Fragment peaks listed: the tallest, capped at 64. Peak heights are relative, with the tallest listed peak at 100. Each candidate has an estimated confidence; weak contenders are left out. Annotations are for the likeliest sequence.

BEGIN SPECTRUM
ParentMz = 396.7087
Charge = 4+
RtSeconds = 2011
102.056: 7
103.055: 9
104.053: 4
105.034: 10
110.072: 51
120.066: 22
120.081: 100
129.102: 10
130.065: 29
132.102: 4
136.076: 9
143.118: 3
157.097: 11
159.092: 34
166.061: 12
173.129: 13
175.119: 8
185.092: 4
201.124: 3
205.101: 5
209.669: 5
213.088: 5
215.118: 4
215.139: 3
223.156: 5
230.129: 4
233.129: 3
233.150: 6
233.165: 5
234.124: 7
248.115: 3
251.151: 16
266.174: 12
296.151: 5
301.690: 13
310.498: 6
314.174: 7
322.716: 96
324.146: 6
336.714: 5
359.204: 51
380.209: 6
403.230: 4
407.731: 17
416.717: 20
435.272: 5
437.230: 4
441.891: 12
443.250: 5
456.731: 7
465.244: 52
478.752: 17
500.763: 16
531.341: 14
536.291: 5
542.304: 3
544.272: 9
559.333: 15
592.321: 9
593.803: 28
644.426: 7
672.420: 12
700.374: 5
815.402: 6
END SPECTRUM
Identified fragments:
y3: 403.230
y4: 559.333
y6^2: 359.204
y7^2: 416.717
y8^2: 465.244
y8^3: 310.498
y9^2: 500.763
y10^2: 593.803
y11^3: 441.891
y4-NH3: 542.304
y6-NH3: 700.374
y7-NH3: 815.402
y8-NH3^2: 456.731
b3-H2O: 380.209
a2: 233.165
internal PD-CO: 185.092
internal PD: 213.088
internal IH-CO: 223.156
internal IH: 251.151
internal HW-CO: 296.151
internal HW: 324.146
internal IHW: 437.230
imm(H): 110.072
imm(F): 120.081
imm(W): 159.092
Putative IDs:
- FIHWAPDSARIRD, 0.99
PTMs: none; Formula: C72H106N22O19; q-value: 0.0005; Neutral mass: 1582.806 Da; Residues whose order the peaks leave open: F1-I2, S8-A9, I11-D13

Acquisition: This one is from Macrostomum lignano. Sample conditions: strain: DV1; material: tail tissue; extract: deglycosylated. The peptides come from proteins digested with Lys-N. For these measurements the instrument was Q Exactive and fragmentation was done by HCD.